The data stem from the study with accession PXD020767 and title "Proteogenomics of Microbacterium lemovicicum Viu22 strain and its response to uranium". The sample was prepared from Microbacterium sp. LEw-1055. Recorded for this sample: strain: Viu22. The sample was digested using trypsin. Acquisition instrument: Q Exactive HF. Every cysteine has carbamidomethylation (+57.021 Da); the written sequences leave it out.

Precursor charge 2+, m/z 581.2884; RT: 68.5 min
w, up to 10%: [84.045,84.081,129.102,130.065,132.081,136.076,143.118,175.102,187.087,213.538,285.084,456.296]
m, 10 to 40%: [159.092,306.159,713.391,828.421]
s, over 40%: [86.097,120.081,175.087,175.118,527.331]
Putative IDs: {"FWDADAPAIR": 0.99}
Modifications: none
Chemical formula: C54H76N14O15
Mass error: +0.7 ppm
Share of listed intensity explained: 70%
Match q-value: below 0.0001
Measured neutral mass: 1160.562 Da
Order not shown by the fragments: F1-W2, A4-D5, P7-I9
Peak assignments:
Imm-L/I: 86.097
Imm-F: 120.081
Imm-W: 159.092
y1: 175.118
a2: 306.159
y4: 456.296
y5: 527.331
y7: 713.391
y8: 828.421